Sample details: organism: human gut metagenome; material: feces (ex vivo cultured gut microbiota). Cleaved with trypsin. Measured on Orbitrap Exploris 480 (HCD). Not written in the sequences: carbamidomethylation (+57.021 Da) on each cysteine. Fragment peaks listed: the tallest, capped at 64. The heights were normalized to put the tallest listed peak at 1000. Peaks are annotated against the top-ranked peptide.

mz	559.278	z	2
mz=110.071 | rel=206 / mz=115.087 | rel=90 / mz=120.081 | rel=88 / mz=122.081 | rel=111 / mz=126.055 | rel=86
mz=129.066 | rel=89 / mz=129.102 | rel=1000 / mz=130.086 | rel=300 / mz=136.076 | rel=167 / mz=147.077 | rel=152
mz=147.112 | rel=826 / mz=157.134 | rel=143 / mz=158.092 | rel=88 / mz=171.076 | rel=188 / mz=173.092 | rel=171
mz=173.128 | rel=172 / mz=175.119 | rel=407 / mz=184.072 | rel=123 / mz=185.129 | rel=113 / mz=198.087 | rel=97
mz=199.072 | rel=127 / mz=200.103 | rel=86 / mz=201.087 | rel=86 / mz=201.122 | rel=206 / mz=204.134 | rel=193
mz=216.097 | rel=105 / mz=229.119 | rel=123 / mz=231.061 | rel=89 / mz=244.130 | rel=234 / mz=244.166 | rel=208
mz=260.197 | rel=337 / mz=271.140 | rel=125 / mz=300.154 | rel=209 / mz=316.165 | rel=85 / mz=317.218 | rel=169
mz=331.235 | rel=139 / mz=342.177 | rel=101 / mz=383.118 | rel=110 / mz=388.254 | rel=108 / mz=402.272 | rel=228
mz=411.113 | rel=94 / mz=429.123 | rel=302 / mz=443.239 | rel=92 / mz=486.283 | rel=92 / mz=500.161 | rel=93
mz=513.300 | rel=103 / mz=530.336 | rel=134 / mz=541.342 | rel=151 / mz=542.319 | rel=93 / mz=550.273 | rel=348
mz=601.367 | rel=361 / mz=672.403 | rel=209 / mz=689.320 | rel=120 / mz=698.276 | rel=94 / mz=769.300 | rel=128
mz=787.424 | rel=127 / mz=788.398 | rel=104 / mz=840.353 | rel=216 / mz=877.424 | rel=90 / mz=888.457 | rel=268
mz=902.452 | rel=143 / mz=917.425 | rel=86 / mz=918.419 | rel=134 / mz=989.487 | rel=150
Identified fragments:
147.112  y1 +K
260.197  y2 +L
331.235  y3 +A
402.272  y4 +A
530.336  y5 +Q
601.367  y6 +A
672.403  y7 +A
787.424  y8 +D
902.452  y9 +D
989.487  y10 +S
216.097  b2 +QS
129.102  y1-H2O
130.086  y1-NH3
513.300  y5-NH3
198.087  b2-H2O
199.072  b2-NH3
429.123  b4-NH3
500.161  b5-NH3
698.276  b7-H2O
840.353  b9-H2O
550.273  precursor-H2O²⁺
271.140  internal-AAQ
342.177  internal-AAQA
Assignment: QSDDAAQAALK (near certain, 99%)
PTMs: none
Molecular formula: C45H76N14O19
Intensity explained: 50%
Bonds covered: 10 of 10
Measured neutral mass: 1116.541 Da